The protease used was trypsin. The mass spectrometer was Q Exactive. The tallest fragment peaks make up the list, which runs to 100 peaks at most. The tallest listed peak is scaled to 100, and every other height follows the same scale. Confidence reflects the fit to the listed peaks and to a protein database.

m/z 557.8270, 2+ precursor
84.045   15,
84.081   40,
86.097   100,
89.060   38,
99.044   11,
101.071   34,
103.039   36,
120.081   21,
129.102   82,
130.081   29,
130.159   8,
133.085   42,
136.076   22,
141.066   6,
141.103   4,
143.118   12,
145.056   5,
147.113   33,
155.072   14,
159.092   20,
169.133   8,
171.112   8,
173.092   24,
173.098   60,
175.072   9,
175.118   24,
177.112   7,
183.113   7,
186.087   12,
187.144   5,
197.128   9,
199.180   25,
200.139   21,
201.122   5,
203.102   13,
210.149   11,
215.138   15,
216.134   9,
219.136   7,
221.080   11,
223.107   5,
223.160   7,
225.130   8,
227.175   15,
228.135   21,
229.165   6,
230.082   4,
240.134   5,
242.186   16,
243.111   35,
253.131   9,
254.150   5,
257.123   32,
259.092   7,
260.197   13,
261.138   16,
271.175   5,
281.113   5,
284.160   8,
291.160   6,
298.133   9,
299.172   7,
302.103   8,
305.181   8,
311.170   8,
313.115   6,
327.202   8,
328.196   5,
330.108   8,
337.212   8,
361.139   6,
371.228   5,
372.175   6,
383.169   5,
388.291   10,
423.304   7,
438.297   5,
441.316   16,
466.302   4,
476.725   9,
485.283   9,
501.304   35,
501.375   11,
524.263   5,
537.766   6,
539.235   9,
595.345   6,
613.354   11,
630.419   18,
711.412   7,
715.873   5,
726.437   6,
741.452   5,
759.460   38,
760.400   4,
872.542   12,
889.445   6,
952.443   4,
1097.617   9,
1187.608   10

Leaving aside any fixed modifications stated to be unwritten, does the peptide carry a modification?
No modification to report.

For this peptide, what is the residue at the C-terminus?
Lysine, i.e. K.

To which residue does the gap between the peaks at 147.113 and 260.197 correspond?
The two peaks differ by 113.084; this matches leucine or isoleucine (L/I), residue mass 113.084.

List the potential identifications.
GANLEELKLK [very high, 99%]

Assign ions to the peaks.
imm(E-H2O) = 84.045, imm(K-NH3) = 84.081, imm(L/I) = 86.097, a_2 = 101.071, y_1-H2O = 129.102, y_1 = 147.113, y_2-H2O = 242.186, b_3 = 243.111, y_2 = 260.197, ANL internal = 299.172, y_6-H2O++ = 371.228, LEE internal = 372.175, y_3 = 388.291, y_8-NH3++ = 485.283, y_4 = 501.375, y_5 = 630.419, y_6-H2O = 741.452, y_6 = 759.460, y_7 = 872.542

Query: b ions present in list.
b3.

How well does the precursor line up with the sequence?
The error is +0.1 ppm relative to the theoretical m/z of 557.8270.

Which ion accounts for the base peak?
At m/z 86.097: imm(L/I), corresponding to the immonium ion of leucine or isoleucine.

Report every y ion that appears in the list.
y1, y2, y3, y4, y5, y6 and y7.